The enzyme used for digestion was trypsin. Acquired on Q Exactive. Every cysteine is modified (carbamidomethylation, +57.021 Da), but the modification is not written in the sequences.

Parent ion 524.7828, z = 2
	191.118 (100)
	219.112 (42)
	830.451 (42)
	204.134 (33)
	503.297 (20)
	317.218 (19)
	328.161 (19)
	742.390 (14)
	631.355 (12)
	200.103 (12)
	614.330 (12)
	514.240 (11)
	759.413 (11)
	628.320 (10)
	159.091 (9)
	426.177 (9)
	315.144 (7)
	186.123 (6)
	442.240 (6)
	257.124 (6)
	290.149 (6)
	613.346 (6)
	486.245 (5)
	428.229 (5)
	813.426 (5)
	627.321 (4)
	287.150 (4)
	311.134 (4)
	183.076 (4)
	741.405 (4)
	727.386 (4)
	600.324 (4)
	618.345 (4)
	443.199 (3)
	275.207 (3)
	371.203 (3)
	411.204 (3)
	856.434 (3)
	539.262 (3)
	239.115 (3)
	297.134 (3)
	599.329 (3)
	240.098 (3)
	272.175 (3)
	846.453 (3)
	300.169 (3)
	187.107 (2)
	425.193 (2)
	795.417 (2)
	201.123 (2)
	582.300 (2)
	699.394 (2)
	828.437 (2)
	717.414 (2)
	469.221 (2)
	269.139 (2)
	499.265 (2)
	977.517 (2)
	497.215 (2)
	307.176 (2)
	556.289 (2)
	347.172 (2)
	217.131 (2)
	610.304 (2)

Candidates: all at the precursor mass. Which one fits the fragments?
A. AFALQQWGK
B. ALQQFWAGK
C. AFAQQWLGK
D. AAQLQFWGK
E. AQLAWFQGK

Choose C, AFAQQWLGK. The b and y ions that match come to 6 for A, 2 for B, 9 for C, 3 for D and 3 for E.

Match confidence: very high, 99%
Annotation: 159.091: immonium W, 186.123: y2-H2O, 187.107: y2-NH3, 191.118: a2, 200.103: AQ internal, 204.134: y2, 219.112: b2, 257.124: QQ internal, 272.175: WL-CO internal, 287.150: QW-CO internal, 290.149: b3, 300.169: WL internal, 315.144: QW internal, 317.218: y3, 328.161: AQQ internal, 347.172: FAQ internal, 428.229: QWL internal, 503.297: y4, 514.240: AQQW internal, 556.289: QQWL internal, 614.330: y5-NH3, 631.355: y5, 742.390: y6-NH3, 759.413: y6, 813.426: y7-NH3, 830.451: y7, 977.517: y8
Likely interfering peptide: GRVEWVEVDLDKK, charge 3, m/z 524.95; its peaks: 275.207: y2, 442.240: b4, 618.345: y5, 628.320: b5, 717.414: y6, 727.386: b6, 846.453: y7, 856.434: b7